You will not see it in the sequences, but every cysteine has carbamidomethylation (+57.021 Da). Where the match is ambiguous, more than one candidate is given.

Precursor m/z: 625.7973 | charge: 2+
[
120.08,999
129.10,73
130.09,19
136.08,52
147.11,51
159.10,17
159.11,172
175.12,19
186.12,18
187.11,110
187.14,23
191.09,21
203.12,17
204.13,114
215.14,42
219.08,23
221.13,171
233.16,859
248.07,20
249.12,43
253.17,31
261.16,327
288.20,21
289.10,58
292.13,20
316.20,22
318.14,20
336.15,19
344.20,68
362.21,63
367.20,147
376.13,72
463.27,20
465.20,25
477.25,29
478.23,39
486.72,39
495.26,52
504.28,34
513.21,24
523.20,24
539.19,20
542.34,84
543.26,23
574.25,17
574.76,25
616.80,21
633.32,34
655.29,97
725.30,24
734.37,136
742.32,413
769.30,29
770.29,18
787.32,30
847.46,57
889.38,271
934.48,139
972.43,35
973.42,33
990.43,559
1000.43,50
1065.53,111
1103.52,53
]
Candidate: FLTFSCQYGK - near certain, 99%
Formula: C58H83N13O16S; Calculated mass: 1249.5801 Da; Precursor error: -0.1 ppm; Backbone bonds with an ion: 8 of 9; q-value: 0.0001; Protein match: Sushi domain-containing protein (A0A8C4NNZ1); Protein positions: 903-912; Observed mass: 1249.580 Da; Order not fixed by the main ion series: C6-Q7
Peak identities: Imm-F 120.08, a2 233.16, y8 990.43, y6 742.32, b2 261.16, y7 889.38, internal-TF-CO 221.13, y3 367.20, y2 204.13, y2-NH3 187.11, y5 655.29, y1-H2O 129.10, internal-SCQ 376.13, b3-H2O 344.20, b3 362.21, internal-CQ 289.10, y9 1103.52, Imm-Y 136.08, y1 147.11, internal-TF 249.12, internal-LT 215.14, y8-H2O^2+ 486.72, y4-NH3 478.23, y8-H2O 972.43, y4-H2O 477.25, internal-FSCQ 523.20, internal-LT-CO 187.14, y9-H2O^2+ 543.26, precursor-H2O^2+ 616.80, internal-SCQY 539.19, internal-TFS-H2O 318.14, internal-SC 248.07, internal-QY 292.13, internal-TFS 336.15, y1-NH3 130.09, y2-H2O 186.12
Probably co-isolated: SVMSLTESELR, charge 2, m/z 626.32; its peaks: y1 175.12, y2 288.20, y4 504.28, y5 633.32, y6 734.37, y7 847.46, y8 934.48, y9 1065.53

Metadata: The sample material stems from Dicentrarchus labrax. Conditions of this sample: material: blood serum. The sample was digested using trypsin. Data were collected on Orbitrap Exploris 480.